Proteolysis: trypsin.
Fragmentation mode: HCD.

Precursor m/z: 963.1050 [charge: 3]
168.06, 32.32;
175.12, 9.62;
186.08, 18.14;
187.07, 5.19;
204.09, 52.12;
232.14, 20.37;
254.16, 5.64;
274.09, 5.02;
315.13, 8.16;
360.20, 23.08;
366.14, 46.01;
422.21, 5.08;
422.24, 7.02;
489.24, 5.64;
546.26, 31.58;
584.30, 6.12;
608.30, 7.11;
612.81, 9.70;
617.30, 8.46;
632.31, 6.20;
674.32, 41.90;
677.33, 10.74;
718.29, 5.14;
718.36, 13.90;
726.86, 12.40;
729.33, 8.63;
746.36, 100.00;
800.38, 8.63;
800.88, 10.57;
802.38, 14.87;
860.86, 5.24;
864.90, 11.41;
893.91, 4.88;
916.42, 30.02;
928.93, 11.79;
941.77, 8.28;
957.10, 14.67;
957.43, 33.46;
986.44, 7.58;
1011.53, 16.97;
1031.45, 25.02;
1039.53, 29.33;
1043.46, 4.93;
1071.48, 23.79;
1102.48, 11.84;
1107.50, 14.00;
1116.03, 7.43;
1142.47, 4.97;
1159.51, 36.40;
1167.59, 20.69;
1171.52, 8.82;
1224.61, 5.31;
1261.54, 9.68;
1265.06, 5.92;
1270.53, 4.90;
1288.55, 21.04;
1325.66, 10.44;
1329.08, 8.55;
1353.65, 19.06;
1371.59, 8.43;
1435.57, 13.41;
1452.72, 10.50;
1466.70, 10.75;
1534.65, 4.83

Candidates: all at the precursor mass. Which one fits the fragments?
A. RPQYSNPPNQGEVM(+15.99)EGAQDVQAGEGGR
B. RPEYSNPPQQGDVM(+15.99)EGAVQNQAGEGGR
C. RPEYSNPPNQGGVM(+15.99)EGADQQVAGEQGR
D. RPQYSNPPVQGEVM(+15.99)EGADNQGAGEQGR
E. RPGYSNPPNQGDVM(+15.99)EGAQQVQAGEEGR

D
Totals of matched b and y ions: 11 for A, 9 for B, 8 for C, 38 for D and 6 for E.

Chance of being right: 99%
Matched peaks: 175.12 = y1, 232.14 = y2, 360.20 = y3, 489.24 = y4, 546.26 = y5, 617.30 = y6, 674.32 = y7, 802.38 = y8, 916.42 = y9, 1031.45 = y10, 1102.48 = y11, 1159.51 = y12, 1288.55 = y13, 1435.57 = y14, 718.29 = y14²⁺, 1534.65 = y15, 860.86 = y17²⁺, 1071.48 = y21²⁺, 254.16 = b2, 632.31 = b5, 746.36 = b6, 422.21 = b7²⁺, 1039.53 = b9, 1167.59 = b10, 584.30 = b10²⁺, 1224.61 = b11, 612.81 = b11²⁺, 1353.65 = b12, 677.33 = b12²⁺, 1452.72 = b13, 726.86 = b13²⁺, 800.38 = b14²⁺, 864.90 = b15²⁺, 928.93 = b17²⁺, 986.44 = b18²⁺, 1043.46 = b19²⁺, 1107.50 = b20²⁺, 1171.52 = b22²⁺, 1142.47 = y12-NH3, 1270.53 = y13-H2O, 1371.59 = y14-CH4SO, 729.33 = b6-NH3, 718.36 = a6, 1011.53 = a9, 1325.66 = a12, 941.77 = prec-CH4SO³⁺, 957.10 = prec-H2O³⁺, 957.43 = prec-NH3³⁺, 187.07 = internal GE, 315.13 = internal QGE, 422.24 = internal PPVQ, 608.30 = internal PPVQGE, 800.88 = b14²⁺ 13C